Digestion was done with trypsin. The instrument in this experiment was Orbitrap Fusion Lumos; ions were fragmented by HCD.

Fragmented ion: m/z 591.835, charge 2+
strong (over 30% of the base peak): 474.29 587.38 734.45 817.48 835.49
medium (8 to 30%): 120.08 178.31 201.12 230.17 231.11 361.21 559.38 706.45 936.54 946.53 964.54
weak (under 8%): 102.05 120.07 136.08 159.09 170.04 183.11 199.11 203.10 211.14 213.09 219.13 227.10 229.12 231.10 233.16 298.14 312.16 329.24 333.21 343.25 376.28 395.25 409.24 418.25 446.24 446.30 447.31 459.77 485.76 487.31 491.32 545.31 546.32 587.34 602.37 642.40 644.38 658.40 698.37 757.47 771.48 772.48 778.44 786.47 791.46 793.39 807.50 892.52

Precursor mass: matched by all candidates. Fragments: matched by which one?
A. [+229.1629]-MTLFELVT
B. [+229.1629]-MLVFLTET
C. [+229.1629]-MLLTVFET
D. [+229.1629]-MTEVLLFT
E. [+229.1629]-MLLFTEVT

Option E, [+229.1629]-MLLFTEVT.

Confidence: 99%
Fragment ions: y1 = 120.07, y2 = 219.13, b1 = 361.21, b2 = 474.29, b3 = 587.38, b4 = 734.45, b5 = 835.49, b6 = 964.54, y1-H2O = 102.05, y2-H2O = 201.12, b5-H2O = 817.48, b6-H2O = 946.53, a1 = 333.21, a2 = 446.30, a3 = 559.38, a4 = 706.45, a5 = 807.50, a6 = 936.54, int TE-CO = 203.10, int TE-H2O = 213.09, int EV = 229.12, int TE = 231.10, F immonium = 120.08, intact tag = 230.17